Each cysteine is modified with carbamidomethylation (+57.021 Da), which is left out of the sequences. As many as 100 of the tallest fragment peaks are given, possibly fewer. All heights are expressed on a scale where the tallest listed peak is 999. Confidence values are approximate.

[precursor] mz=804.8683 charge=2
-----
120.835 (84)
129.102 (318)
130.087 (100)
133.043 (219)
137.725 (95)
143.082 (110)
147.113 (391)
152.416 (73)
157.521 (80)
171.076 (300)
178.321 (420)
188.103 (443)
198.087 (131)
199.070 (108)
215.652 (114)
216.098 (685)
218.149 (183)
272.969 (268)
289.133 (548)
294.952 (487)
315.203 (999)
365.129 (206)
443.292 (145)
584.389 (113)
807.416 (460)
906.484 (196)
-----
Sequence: NTDDEQVGFCKPAK 0.99
Chemical formula: C67H105N19O25S
Calculated monoisotopic mass: 1607.7250 Da
Precursor mass error: -1.8 ppm
Bonds covered: 7 of 13
Residues the ladder does not order: N1-T2, D3-Q6, G8-C10
Peaks accounted for: 129.10 y1-H2O+ | 130.09 y1-NH3+ | 133.04 imm(C(cam)) | 147.11 y1+ | 188.10 a2+ | 198.09 b2-H2O+ | 199.07 b2-NH3+ | 216.10 b2+ | 218.15 y2+ | 289.13 internal CK | 315.20 y3+ | 365.13 internal GFC | 443.29 y4+ | 807.42 y7+ | 906.48 y8+

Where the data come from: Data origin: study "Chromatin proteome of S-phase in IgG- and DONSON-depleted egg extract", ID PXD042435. The sample was sourced from Xenopus laevis. Replicating chromatin from Xenopus laevis egg extract was isolated in mid S-phase to test the role of DONSON in DNA replication. Extract was immunodepleted with control IgG or DONSON antibodies, and the chromatin proteome was analysed by mass spectrometry after gel fractionation. Digestion protease: trypsin. Instrument: Orbitrap Fusion Lumos.